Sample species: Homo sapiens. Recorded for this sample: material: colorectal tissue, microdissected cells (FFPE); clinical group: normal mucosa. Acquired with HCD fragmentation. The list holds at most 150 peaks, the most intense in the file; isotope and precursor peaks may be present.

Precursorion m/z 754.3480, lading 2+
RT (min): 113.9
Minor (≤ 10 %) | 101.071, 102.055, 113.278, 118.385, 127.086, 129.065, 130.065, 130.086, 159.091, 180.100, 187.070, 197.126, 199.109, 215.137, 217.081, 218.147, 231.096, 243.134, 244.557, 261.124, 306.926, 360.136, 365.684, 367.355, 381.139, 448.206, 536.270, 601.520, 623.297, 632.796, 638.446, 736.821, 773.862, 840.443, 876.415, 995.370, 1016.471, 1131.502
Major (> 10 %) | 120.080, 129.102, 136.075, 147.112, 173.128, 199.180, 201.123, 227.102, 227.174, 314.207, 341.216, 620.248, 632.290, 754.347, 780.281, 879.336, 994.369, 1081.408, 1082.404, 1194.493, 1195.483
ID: SLIISDVC[+57.0215]GDDDAK
How sure: confident
Molecular formula: C61H102N16O26S
Calculated monoisotopic mass: 1506.6872 Da
Mass error: -3.8 ppm
Matched intensity: 63%
Cleavages seen: 9 of 13
Source protein: Myosin light chain kinase, smooth muscle (MYLK, Q15746)
Location: 1866-1879
Taxon: Homo sapiens
Residues the ladder does not order: S1-L2, D6-V7, G9-D10
Explained peaks: y1-H2O at 129.102; y1-NH3 at 130.086; y1 at 147.112; a2 at 173.128; internal DA at 187.070; internal LI-CO at 199.180; b2 at 201.123; y2 at 218.147; internal LI at 227.174; b3 at 314.207; y4 at 448.206; y6 at 620.248; p^2 at 754.347; y7 at 780.281; y9 at 994.369; y9 iso1 at 995.370; y10 at 1081.408; y10 iso1 at 1082.404; y11 at 1194.493